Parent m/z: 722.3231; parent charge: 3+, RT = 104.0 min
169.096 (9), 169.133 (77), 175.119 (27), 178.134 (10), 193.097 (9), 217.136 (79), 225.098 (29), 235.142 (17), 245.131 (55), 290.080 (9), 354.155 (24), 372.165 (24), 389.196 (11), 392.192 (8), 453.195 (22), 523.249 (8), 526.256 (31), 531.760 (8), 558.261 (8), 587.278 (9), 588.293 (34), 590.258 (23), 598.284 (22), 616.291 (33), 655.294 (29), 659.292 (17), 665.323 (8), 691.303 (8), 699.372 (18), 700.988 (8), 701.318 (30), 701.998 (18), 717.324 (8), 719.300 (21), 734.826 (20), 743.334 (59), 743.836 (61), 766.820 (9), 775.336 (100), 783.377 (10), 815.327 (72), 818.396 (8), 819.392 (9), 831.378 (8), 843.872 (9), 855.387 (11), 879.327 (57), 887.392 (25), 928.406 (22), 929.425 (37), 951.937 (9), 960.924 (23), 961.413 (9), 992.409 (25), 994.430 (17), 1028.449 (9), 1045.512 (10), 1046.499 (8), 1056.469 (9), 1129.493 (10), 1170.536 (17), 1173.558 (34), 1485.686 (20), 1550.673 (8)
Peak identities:
169.10  PA internal
175.12  y1
217.14  a2
225.10  SH internal
245.13  b2
290.08  C(+57.02)E internal
354.16  FSH-H2O internal
372.17  FSH internal
389.20  y3-CH4SO
453.20  y3
523.25  b9(2+)
526.26  y4-CH4SO
587.28  b10(2+)
588.29  a5
590.26  y4
598.28  b5-H2O
616.29  b5
659.29  y10-CH4SO(2+)
691.30  y10(2+)
700.99  p-CH4SO(3+)
719.30  y5
766.82  y12-NH3(2+)
775.34  y12(2+)
815.33  y6-CH4SO
843.87  y13(2+)
855.39  y14-CH4SO(2+)
879.33  y6
887.39  y14(2+)
960.92  y15(2+)
992.41  y7
1028.45  b9-NH3
1045.51  b9
1056.47  y8-CH4SO
1173.56  b10
Interpretation: LMFSHPAFNQLC(+57.02)EHMM(+15.99)R - low, 55% / LMFSHPAFNQLC(+57.02)EHM(+15.99)MR - low, 45%
The peaks do not settle the modification site.
From protein: FAST kinase domain-containing protein 2, mitochondrial (FASTKD2, Q9NYY8) | Position in protein: 206-222 | Taxon: Homo sapiens

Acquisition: The sample derives from Homo sapiens. The sample: strain: K562; treatment: none (nuclear proteome); extract: nuclear extract, FASP digest; method: label-free, SAX fractionation; fraction: SAX pH 5. Digested with trypsin. Ion dissociation was performed by HCD.